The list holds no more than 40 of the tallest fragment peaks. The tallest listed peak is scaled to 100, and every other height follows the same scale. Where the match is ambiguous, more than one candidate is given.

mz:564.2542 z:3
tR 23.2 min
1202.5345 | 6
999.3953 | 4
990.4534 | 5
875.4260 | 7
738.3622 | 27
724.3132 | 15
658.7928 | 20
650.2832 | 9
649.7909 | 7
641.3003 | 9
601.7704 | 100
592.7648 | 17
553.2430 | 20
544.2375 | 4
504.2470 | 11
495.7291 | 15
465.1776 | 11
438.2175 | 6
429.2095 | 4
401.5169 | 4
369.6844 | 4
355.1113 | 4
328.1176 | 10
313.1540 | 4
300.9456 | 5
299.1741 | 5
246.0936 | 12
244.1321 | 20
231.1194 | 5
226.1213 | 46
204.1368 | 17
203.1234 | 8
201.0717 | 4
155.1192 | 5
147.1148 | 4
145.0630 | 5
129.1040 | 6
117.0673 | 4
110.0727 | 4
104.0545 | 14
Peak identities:
104.0545,imm(M)
110.0727,imm(H)
117.0673,a2
129.1040,y1-H2O
145.0630,b2
147.1148,y1
203.1234,internal-VM-CO
204.1368,y2
226.1213,b3-H2O
231.1194,internal-VM
244.1321,b3
246.0936,internal-MN
328.1176,internal-PN[Deamidated]D
369.6844,y8^2
438.2175,y9^2
465.1776,internal-PN[Deamidated]DH
495.7291,y10^2
504.2470,y6
544.2375,y11-H2O^2
553.2430,y11^2
592.7648,y12-H2O^2
601.7704,y12^2
649.7909,y13-H2O^2
650.2832,y13-NH3^2
658.7928,y13^2
724.3132,y14^2
738.3622,y8
875.4260,y9
990.4534,y10
1202.5345,y12
Top hit: GSVMNPN[Deamidated]DHPHGGGEGK (secure)
Modified residues: deamidation on N7; Elemental formula: C68H103N23O26S; Theoretical neutral mass: 1689.7165 Da; Mass error: +14.3 ppm; Share of listed intensity explained: 90%; Cleavages seen: 11 of 16; Stretches of unproven order: G1-S2, P10-H11, G12-E15

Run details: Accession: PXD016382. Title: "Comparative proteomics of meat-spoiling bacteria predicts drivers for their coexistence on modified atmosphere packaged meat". Conditions of this sample: material: bacterial cells; medium: meat simulation medium; time: exponential growth phase. Enzyme: trypsin. Peptides were fragmented with HCD and the spectra were recorded on Q Exactive HF-X.